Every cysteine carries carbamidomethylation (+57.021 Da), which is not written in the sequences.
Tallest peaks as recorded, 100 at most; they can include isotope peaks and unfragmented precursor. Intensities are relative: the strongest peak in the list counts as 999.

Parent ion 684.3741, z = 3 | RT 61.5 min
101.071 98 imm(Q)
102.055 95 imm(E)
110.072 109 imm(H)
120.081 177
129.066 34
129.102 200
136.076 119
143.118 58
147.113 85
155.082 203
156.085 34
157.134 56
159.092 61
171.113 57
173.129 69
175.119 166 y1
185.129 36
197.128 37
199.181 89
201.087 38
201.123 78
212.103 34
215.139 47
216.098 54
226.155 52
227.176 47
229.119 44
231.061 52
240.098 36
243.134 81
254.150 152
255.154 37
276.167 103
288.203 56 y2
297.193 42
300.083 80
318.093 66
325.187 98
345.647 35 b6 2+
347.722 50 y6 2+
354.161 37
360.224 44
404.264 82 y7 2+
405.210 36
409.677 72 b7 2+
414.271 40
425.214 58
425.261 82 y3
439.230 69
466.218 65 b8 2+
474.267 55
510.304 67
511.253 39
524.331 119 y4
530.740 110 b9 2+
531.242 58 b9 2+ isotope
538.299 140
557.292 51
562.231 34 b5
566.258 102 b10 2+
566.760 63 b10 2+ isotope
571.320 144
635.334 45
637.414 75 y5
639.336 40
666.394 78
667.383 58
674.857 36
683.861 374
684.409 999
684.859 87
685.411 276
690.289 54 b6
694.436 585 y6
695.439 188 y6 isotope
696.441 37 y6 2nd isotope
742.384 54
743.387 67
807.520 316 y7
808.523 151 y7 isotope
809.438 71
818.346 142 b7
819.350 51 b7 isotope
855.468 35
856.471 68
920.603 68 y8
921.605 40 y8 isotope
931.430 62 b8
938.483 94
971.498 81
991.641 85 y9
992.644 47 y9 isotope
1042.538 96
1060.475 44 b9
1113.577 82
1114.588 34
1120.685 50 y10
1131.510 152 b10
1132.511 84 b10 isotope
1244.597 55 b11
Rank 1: KGCSEQQLEAILGIVHLR
How sure: 99%
Calculated mass: 2050.0993 Da
Precursor error: +0.5 ppm
Matched intensity: 38%
Bond coverage: 13 of 17
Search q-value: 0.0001
Protein match: ATP-binding cassette sub-family D member 1 (Abcd1, P48410)
Location: 569-586
Taxon: Mus musculus
Measured neutral mass: 2050.100 Da
Stretches of unproven order: K1-E5

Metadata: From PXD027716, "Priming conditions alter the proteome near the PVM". Organism: Mus musculus. Conditions of this sample: strain: T. gondii ME49 expressing GFP and luciferase; material: bone marrow-derived dendritic cells; treatment: Toxoplasma gondii infection; time: 2 h post-infection. The peptides come from proteins digested with trypsin. The peptide ions were fragmented by HCD; the mass spectrometer was Q Exactive HF.